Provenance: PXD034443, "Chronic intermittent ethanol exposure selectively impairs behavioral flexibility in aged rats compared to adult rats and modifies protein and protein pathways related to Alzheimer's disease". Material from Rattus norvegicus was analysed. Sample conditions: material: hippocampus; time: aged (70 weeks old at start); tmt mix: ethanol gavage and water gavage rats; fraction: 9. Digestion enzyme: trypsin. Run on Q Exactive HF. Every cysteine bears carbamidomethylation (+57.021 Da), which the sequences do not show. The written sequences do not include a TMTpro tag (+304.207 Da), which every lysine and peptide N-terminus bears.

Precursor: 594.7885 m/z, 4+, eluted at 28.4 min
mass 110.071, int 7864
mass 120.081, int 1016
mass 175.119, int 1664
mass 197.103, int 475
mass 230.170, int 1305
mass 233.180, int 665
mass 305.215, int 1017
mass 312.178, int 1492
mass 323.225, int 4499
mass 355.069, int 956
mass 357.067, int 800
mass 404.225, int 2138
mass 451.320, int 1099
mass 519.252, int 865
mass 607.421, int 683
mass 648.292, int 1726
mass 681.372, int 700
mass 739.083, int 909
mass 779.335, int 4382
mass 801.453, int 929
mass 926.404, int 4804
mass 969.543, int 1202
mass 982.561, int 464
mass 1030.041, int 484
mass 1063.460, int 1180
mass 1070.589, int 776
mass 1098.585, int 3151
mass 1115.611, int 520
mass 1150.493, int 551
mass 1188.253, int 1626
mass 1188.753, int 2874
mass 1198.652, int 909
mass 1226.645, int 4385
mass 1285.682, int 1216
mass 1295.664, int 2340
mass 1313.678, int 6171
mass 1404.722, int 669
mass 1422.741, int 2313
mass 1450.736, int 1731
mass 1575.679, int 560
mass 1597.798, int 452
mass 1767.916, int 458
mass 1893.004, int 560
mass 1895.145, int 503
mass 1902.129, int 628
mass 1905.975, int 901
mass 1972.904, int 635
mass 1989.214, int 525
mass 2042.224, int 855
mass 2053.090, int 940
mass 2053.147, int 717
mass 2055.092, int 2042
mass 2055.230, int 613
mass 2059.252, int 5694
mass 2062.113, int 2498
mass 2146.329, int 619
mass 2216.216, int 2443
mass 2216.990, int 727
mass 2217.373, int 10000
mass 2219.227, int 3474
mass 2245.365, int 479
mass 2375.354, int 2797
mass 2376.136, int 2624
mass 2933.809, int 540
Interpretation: RGPGEPAEQSHFMEDGTAR (prob. 0.99)
Calculated mass: 2375.1249 Da
Mass error: -0.0 ppm
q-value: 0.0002
Source protein: Caskin-1 (Caskin1, Q8VHK2)
Residues: 1080-1098
Precursor neutral mass: 2375.125 Da
What each peak is:
mass 110.071, int 7864, ann immonium H
mass 120.081, int 1016, ann immonium F
mass 175.119, int 1664, ann y1
mass 197.103, int 475, ann unknown
mass 230.170, int 1305, ann unknown
mass 233.180, int 665, ann unknown
mass 305.215, int 1017, ann intact tag
mass 312.178, int 1492, ann unknown
mass 323.225, int 4499, ann unknown
mass 355.069, int 956, ann unknown
mass 357.067, int 800, ann unknown
mass 404.225, int 2138, ann y4
mass 451.320, int 1099, ann unknown
mass 519.252, int 865, ann y5
mass 607.421, int 683, ann unknown
mass 648.292, int 1726, ann y6
mass 681.372, int 700, ann unknown
mass 739.083, int 909, ann unknown
mass 779.335, int 4382, ann y7
mass 801.453, int 929, ann b5
mass 926.404, int 4804, ann y8
mass 969.543, int 1202, ann b7
mass 982.561, int 464, ann unknown
mass 1030.041, int 484, ann unknown
mass 1063.460, int 1180, ann y9
mass 1070.589, int 776, ann a8
mass 1098.585, int 3151, ann b8
mass 1115.611, int 520, ann unknown
mass 1150.493, int 551, ann y10
mass 1188.253, int 1626, ann unknown
mass 1188.753, int 2874, ann unknown
mass 1198.652, int 909, ann a9
mass 1226.645, int 4385, ann b9
mass 1285.682, int 1216, ann a10
mass 1295.664, int 2340, ann b10-H2O
mass 1313.678, int 6171, ann b10
mass 1404.722, int 669, ann unknown
mass 1422.741, int 2313, ann a11
mass 1450.736, int 1731, ann b11
mass 1575.679, int 560, ann y14
mass 1597.798, int 452, ann b12
mass 1767.916, int 458, ann unknown
mass 1893.004, int 560, ann unknown
mass 1895.145, int 503, ann unknown
mass 1902.129, int 628, ann unknown
mass 1905.975, int 901, ann unknown
mass 1972.904, int 635, ann b15
mass 1989.214, int 525, ann unknown
mass 2042.224, int 855, ann unknown
mass 2053.090, int 940, ann unknown
mass 2053.147, int 717, ann unknown
mass 2055.092, int 2042, ann unknown
mass 2055.230, int 613, ann unknown
mass 2059.252, int 5694, ann unknown
mass 2062.113, int 2498, ann unknown
mass 2146.329, int 619, ann unknown
mass 2216.216, int 2443, ann unknown
mass 2216.990, int 727, ann unknown
mass 2217.373, int 10000, ann unknown
mass 2219.227, int 3474, ann unknown
mass 2245.365, int 479, ann unknown
mass 2375.354, int 2797, ann unknown
mass 2376.136, int 2624, ann prec
mass 2933.809, int 540, ann unknown